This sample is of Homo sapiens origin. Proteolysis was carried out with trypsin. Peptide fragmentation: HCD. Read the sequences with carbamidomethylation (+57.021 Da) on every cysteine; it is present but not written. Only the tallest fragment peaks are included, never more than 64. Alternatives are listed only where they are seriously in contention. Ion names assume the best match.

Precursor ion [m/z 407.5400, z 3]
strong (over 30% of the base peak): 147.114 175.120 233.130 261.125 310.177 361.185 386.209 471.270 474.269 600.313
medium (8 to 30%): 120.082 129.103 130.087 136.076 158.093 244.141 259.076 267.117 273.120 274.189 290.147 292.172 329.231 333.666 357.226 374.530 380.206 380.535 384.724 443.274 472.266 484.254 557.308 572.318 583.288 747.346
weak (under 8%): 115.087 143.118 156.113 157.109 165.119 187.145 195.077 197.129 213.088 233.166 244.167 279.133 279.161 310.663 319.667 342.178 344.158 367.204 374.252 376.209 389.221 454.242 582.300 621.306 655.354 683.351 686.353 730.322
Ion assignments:
  175.12 y1
  290.15 y2
  361.19 y3
  474.27 y4
  621.31 y5
  244.14 b2
  357.23 b3
  471.27 b4
  600.31 b5
  747.35 b6
  157.11 y1-H2O
  158.09 y1-NH3
  273.12 y2-NH3
  344.16 y3-NH3
  557.31 y5-CH4SO
  686.35 y6-CH4SO
  454.24 b4-NH3
  582.30 b5-H2O
  583.29 b5-NH3
  683.35 b6-CH4SO
  730.32 b6-NH3
  329.23 a3
  443.27 a4
  572.32 a5
  386.21 parent-CH4SO 3+
Candidate: RSINEM(+15.99)LADR (prob. 90%)
Error: +0.2 ppm; Bonds covered: 8 of 9